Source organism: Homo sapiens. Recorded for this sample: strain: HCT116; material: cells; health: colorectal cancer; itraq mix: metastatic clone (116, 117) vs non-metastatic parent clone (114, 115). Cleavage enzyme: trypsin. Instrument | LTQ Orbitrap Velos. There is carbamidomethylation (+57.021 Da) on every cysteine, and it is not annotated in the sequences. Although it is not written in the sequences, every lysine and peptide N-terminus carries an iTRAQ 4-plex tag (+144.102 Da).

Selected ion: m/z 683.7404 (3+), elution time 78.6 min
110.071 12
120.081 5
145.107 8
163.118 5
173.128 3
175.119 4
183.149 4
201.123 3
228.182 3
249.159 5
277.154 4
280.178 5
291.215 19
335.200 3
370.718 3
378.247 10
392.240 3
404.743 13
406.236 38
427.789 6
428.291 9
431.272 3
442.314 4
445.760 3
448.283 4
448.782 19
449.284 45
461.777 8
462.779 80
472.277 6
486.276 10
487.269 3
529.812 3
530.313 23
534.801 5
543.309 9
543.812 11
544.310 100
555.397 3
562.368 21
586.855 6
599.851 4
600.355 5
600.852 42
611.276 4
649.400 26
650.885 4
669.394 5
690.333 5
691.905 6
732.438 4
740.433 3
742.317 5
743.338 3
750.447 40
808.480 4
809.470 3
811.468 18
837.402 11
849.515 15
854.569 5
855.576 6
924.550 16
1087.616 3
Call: HKDAAIYLVTSLASK
ID confidence: 99%
Molecular formula: C85[13C]9H157N22[15N]3O25
Share of listed intensity explained: 73%
Bond coverage: 12 of 14
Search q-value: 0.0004
From protein: Exportin-2 (CSE1L, P55060)
Residues: 426-440
Organism: Homo sapiens
Neutral mass: 2048.199 Da
Fragment matches:
mz,ion
544.310,b7²⁺
462.779,b6²⁺
449.284,y3
600.852,b8²⁺
750.447,y6
406.236,b5²⁺
649.400,y5
530.313,internal KDAA
562.368,y4
291.215,y1
811.468,b5
924.550,b6
849.515,y7
110.071,imm H
378.247,y2
145.107,tag ion
691.905,b10-H2O²⁺
669.394,b3
249.159,internal IY-CO
277.154,internal IY
732.438,y6-H2O
335.200,b3²⁺
1087.616,b7
370.718,b4²⁺
173.128,internal VT-CO
201.123,internal VT
740.433,b4
431.272,y3-H2O